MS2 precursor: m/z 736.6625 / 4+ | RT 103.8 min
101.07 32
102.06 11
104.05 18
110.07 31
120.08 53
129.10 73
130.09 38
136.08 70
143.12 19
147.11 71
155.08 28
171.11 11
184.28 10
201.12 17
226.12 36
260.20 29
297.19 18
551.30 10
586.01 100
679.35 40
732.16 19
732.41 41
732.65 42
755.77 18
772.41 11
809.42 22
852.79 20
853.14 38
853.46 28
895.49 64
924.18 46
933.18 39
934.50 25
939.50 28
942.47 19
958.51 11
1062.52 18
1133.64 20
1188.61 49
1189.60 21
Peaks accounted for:
147.11  y1+ +K
260.20  y2+ +L
586.01  y16+++
755.77  y21+++
551.30  b5+
679.35  b6+ +Q
1188.61  b11+
809.42  b15++
852.79  b24+++
895.49  b25+++ +Q
933.18  b26+++ +L
129.10  y1-H2O+
130.09  y1-NH3+
732.16  precursor-H2O++++
732.41  precursor-NH3++++
143.12  internal-GI-CO
171.11  internal-GI
201.12  internal-IS
226.12  internal-QP
101.07  Q immonium
102.06  E immonium
104.05  M immonium
Putative peptide: RPEPAQPPISDARSDLLAAIRMGIQLK (prob. 0.90)
PTMs: none; Molecular formula: C128H219N39O38S; Calculated monoisotopic mass: 2942.6124 Da; Protein's organism: Mus musculus; Observed mass: 2942.621 Da

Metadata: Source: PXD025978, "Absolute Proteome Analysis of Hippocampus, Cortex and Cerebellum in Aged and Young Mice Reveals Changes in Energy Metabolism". The sample is from Mus musculus. Sample conditions: strain: C57BL/10J; extract: SDS lysate, MED FASP LysC and trypsin digest. Digestion: trypsin. The mass spectrometer used was Q Exactive HF, with HCD as the fragmentation method.